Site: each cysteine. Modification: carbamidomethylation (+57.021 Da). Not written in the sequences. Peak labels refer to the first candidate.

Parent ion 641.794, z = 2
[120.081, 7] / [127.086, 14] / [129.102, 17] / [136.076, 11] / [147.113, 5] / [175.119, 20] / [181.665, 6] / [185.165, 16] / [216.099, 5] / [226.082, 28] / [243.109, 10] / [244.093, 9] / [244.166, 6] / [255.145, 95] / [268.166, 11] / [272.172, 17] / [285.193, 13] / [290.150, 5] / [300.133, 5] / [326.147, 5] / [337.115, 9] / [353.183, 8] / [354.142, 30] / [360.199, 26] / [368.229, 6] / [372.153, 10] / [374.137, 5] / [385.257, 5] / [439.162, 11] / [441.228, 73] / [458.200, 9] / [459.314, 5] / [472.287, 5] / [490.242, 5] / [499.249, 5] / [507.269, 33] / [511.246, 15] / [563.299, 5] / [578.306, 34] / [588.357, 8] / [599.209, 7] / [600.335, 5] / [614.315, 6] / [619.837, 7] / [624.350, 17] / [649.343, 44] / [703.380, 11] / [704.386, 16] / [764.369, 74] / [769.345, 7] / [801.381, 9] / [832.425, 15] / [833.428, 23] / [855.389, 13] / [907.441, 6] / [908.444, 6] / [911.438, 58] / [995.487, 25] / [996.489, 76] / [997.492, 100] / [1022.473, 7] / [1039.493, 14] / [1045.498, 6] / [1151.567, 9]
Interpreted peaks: 120.08 = imm F | 175.12 = y(1) | 216.10 = a(2) | 226.08 = b(2)-H2O | 244.09 = b(2) | 290.15 = internal AAF | 354.14 = b(3)-H2O | 360.20 = y(4) | 372.15 = b(3) | 490.24 = y(5)-NH3 | 507.27 = y(5) | 511.25 = y(10)-H2O(2+) | 578.31 = y(6) | 649.34 = y(7) | 764.37 = y(8) | 911.44 = y(9) | 1022.47 = y(10)-NH3 | 1039.49 = y(10)
Leading candidate: ENQFDAAFGGAR
Probability correct: 99%
Mods: none | Theoretical neutral mass: 1281.5738 Da | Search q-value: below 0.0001 | Protein match: Sulfate adenylyltransferase subunit 2 (cysD, P9WIK1) | Species: Mycobacterium tuberculosis | Measured neutral mass: 1281.573 Da

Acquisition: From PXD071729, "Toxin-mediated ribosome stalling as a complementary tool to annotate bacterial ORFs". The biological material was derived from Mycobacterium tuberculosis H37Rv. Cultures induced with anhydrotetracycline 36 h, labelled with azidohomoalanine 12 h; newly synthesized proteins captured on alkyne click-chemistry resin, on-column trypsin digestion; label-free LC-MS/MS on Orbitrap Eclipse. Proteins were subjected to digestion with trypsin. The experiment used Orbitrap Eclipse as its mass spectrometer.